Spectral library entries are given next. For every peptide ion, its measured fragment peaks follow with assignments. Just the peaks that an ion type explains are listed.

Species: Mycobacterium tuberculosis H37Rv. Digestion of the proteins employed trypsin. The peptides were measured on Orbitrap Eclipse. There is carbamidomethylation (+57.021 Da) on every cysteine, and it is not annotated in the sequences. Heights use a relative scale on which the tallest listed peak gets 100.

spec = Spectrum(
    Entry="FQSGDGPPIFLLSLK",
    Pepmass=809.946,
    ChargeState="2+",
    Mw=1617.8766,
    ms2={120.081: (100, "F immonium"), 129.102: (14, "y1-H2O"), 147.113: (10, "y1"), 259.108: (18, "b2-NH3"), 276.135: (27, "b2"), 308.200: (9, "int(PPI)"), 347.230: (13, "y3"), 460.312: (10, "y4"), 573.399: (9, "y5"), 720.472: (12, "y6"), 930.599: (9, "y8"), 1084.673: (18, "y10"), 1256.712: (11, "y12"), 1343.763: (28, "y13")}
)
P(correct): 99%